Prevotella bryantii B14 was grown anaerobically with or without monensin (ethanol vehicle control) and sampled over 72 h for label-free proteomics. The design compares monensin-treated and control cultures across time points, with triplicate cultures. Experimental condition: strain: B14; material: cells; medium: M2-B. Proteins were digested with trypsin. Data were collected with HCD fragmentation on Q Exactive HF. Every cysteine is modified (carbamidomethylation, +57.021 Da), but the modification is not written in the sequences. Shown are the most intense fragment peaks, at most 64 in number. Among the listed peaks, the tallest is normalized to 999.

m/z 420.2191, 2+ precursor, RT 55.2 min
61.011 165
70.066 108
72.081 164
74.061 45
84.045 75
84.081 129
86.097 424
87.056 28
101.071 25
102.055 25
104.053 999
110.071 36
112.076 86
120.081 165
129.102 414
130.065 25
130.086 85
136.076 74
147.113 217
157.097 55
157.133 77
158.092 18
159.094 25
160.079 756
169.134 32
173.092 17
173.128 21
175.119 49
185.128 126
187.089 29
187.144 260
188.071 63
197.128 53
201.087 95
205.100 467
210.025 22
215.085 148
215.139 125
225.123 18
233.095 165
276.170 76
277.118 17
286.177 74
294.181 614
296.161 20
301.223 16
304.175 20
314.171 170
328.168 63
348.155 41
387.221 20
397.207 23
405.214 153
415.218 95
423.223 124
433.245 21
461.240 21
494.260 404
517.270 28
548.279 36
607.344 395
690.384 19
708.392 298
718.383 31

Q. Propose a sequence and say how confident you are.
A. MTLAEFK (confident, 99%)

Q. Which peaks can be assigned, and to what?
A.
74.061,T immonium
84.045,E-H2O immonium
84.081,K-NH3 immonium
86.097,L/I immonium
102.055,E immonium
104.053,M immonium
120.081,F immonium
129.102,y1-H2O
130.086,y1-NH3
147.113,y1
157.133,int. LA-CO
173.092,int. AE-CO
185.128,int. LA
187.144,int. TL-CO
197.128,int. TL-H2O
201.087,int. AE
205.100,a2
215.085,b2-H2O
215.139,int. TL
233.095,b2
276.170,y2-H2O
277.118,int. EF
286.177,int. TLA
294.181,y2
296.161,int. LAE-H2O
304.175,y5++
314.171,int. LAE
328.168,b3-H2O
348.155,int. AEF
405.214,y3-H2O
415.218,int. TLAE
423.223,y3
461.240,int. LAEF
494.260,y4
607.344,y5
690.384,y6-H2O
708.392,y6

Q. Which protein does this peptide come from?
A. Endopeptidase PepO (pepO, D8DYM9), residues 239 to 245.

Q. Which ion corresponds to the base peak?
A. Peak m/z 104.053 -> M immonium: the immonium ion of methionine.